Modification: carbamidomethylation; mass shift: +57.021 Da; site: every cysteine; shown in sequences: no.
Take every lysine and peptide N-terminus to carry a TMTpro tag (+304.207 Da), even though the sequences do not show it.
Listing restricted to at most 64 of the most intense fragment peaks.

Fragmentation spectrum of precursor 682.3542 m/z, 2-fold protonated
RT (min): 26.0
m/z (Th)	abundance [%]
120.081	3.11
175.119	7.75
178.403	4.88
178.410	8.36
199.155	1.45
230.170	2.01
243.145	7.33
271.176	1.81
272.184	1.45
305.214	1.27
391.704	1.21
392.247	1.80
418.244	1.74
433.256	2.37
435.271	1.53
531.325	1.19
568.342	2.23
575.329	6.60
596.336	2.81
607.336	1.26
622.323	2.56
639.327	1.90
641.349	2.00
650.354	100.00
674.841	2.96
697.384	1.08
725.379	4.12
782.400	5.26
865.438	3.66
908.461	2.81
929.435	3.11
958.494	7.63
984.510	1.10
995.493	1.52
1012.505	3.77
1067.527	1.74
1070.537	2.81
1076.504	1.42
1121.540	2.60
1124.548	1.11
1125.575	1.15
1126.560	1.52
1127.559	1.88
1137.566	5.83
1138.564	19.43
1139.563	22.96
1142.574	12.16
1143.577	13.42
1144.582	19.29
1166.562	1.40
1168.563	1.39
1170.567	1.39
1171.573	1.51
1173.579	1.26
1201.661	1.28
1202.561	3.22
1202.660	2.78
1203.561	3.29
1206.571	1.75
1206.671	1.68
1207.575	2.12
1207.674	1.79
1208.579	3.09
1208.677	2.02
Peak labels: 120.081 immonium F; 175.119 y1; 271.176 y2-NH3; 305.214 intact tag; 392.247 b1; 418.244 y3-NH3; 435.271 y3; 568.342 a3; 575.329 y5-CH4SO; 596.336 b3; 639.327 y5; 650.354 prec-CH4SO^2; 697.384 a4; 725.379 b4; 782.400 b5; 865.438 b6-CH4SO; 908.461 y8-CH4SO; 929.435 b6; 1012.505 b7-CH4SO; 1076.504 b7; 1171.573 b8-H2O
Ranking: {"SGFEGM(ox)FIR": "highly likely"}
Modifications: oxidation on M6 | Formula: C55[13C]7H95N13[15N]2O17S | Mass error: +0.9 ppm | Backbone bonds with an ion: 7 of 8 | Protein: E3 SUMO-protein ligase RanBP2 (RANBP2, P49792) | Location: 1773-1781 | Taxon: Homo sapiens | Measured neutral mass: 1362.694 Da | Order taken from the database: G2-F3

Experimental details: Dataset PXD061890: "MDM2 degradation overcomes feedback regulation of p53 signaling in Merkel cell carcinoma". The material is from Homo sapiens. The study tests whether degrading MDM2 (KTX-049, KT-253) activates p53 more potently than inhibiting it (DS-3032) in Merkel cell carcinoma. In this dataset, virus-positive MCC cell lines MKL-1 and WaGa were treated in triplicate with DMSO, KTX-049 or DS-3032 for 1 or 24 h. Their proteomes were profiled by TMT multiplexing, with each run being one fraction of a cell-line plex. The proteins were cleaved with trypsin. The spectra come from Orbitrap Fusion Lumos, and fragmentation was by HCD.